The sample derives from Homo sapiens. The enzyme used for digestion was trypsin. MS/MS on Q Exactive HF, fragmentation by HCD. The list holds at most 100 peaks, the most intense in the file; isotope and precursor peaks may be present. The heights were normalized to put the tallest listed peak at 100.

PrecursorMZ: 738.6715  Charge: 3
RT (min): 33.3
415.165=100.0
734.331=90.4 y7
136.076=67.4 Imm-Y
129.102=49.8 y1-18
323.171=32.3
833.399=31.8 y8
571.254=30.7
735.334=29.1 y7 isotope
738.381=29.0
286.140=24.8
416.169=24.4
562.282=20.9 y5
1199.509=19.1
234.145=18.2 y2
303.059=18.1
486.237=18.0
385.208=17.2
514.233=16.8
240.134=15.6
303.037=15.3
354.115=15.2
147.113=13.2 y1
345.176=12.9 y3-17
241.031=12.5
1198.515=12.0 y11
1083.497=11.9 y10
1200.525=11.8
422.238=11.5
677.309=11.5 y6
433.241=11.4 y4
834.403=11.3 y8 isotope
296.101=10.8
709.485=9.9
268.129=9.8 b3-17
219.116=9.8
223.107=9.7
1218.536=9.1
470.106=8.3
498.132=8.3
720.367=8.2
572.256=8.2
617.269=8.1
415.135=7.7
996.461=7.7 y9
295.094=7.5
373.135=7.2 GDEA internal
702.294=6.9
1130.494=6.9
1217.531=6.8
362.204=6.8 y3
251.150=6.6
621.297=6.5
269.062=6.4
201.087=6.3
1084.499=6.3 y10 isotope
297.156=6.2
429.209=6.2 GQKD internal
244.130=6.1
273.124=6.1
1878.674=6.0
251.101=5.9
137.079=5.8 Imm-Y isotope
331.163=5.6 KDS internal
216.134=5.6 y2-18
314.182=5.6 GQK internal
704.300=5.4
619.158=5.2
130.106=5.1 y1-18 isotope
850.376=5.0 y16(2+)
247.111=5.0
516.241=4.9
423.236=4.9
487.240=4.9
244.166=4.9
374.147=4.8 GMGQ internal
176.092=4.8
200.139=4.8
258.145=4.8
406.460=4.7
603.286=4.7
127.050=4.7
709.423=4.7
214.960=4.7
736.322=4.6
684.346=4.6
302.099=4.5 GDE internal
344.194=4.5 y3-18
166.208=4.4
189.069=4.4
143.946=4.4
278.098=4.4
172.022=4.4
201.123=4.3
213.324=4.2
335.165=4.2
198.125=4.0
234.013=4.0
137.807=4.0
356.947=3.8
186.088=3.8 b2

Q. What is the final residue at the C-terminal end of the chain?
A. Lysine, K.

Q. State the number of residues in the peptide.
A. 21 residues long.

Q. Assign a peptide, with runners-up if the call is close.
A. QGVMVGMGQKDSYVGDEAQSK [90%]

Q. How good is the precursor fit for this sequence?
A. theoretical_mz=738.6770; error=-7.5 ppm.

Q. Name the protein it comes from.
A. Actin, cytoplasmic 2 (ACTG1, P63261), residues 41 to 61; the same sequence is also encoded elsewhere (other genes: 5).

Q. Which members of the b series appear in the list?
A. b2.

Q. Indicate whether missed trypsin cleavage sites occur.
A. 1 left uncut: after K10.